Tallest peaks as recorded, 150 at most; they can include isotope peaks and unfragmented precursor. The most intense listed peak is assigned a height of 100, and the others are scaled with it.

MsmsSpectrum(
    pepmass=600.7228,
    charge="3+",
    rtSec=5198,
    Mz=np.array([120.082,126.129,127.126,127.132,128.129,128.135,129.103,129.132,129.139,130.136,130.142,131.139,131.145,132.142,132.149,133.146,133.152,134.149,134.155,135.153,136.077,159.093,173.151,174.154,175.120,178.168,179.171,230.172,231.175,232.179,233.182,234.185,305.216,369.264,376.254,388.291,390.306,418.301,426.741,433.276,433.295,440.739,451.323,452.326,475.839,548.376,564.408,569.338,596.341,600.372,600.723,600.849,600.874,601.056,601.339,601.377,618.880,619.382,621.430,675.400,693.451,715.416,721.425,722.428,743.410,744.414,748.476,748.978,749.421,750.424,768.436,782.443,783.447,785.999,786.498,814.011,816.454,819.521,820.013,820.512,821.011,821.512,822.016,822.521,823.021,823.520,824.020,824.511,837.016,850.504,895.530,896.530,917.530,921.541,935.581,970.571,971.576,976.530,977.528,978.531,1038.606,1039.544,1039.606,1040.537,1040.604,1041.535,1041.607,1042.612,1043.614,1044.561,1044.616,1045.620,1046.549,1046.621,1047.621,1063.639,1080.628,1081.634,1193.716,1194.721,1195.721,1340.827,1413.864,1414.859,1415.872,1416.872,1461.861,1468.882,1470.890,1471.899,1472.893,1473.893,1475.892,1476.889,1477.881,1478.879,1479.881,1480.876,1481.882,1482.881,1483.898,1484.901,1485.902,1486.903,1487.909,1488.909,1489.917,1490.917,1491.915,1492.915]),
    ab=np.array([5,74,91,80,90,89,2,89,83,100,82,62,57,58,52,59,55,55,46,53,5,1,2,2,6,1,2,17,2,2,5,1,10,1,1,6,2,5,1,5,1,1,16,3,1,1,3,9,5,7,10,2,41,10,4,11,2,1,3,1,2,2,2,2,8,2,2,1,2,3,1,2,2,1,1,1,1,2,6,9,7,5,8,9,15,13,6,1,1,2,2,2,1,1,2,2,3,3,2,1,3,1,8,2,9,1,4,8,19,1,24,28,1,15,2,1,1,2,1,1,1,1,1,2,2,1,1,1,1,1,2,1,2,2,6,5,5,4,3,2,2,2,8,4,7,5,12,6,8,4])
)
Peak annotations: 130.136 (reporter ion); 127.126 (reporter ion); 128.129 (reporter ion); 128.135 (reporter ion); 129.132 (reporter ion); 129.139 (reporter ion); 130.142 (reporter ion); 127.132 (reporter ion); 126.129 (reporter ion); 131.139 (reporter ion); 133.146 (reporter ion); 132.142 (reporter ion); 131.145 (reporter ion); 134.149 (reporter ion); 133.152 (reporter ion); 135.153 (reporter ion); 132.149 (reporter ion); 134.155 (reporter ion); 1045.620 (y6-H2O); 451.323 (y1); 1046.621 (y6-H2O isotope); 305.216 (whole tag); 600.723 (precursor 3+); 601.056 (precursor 3+ isotope); 564.408 (y2); 452.326 (y1 isotope); 693.451 (y3); 1047.621 (y6-H2O 2nd isotope); 618.880 (b5 2+); 935.581 (y5); 619.382 (b5 2+ isotope); 1063.639 (y6); 433.295 (b2 2+); 369.264 (b1 2+)
Candidate: (+304.21)-K(+304.21)QIEELK(+304.21) (possible) or (+304.21)-K(+304.21)QLEEIK(+304.21) (unlikely) or (+304.21)-QK(+304.21)LEELK(+304.21) (unlikely)

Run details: Material from Mus musculus was analysed. Sample conditions: run type: fraction series; material: hippocampus; fraction: 6. Proteolytic enzyme: trypsin. Fragmentation: HCD; instrument: Orbitrap Exploris 480.